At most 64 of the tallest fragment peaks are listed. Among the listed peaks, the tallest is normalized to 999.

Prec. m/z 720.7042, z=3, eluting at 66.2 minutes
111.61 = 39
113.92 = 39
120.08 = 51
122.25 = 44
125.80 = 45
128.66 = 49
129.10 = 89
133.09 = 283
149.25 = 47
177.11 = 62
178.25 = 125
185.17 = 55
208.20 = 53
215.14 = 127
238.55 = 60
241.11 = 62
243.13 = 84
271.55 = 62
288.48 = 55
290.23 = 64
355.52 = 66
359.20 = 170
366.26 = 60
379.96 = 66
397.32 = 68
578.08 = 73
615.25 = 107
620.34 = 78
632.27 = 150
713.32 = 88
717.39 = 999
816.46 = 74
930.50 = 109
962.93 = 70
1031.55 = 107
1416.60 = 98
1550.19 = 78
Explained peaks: 215.14 = internal LT; 359.20 = y7++; 615.25 = b6-NH3; 620.34 = y6; 632.27 = b6; 717.39 = y7; 816.46 = y8; 930.50 = y9; 1031.55 = y10
Ranked matches:
#1 ANEM[+15.9949]GIPSLTVTNVPGSTLSR (0.90)
Modifications: oxidation on M4 | Precursor mass error: +0.7 ppm | Cleavages seen: 6 of 20 | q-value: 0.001 | Source protein: Glutamine--fructose-6-phosphate aminotransferase [isomerizing] (glmS, Q97SQ9) | Protein's organism: Streptococcus pneumoniae | Measured neutral mass: 2159.091 Da

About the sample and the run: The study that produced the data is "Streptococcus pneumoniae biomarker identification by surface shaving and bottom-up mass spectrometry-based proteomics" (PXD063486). Sample organism: Streptococcus pneumoniae. Surface proteomics of 11 genetically diverse clinical Streptococcus pneumoniae strains, selected by pan-genome analysis, to find species-specific protein and peptide biomarkers for diagnostics and treatment targets. Each strain was surface-shaved with trypsin in three biological replicates and analysed by label-free LC-MS/MS. Sample conditions: strain: CCUG 17113; material: intact cells (surface-shaved peptides); medium: Columbia agar with 5% horse blood; time: 18 h (stationary phase); extract: trypsin surface shaving; method: Orbitrap Fusion Lumos, DDA. Proteolysis: trypsin.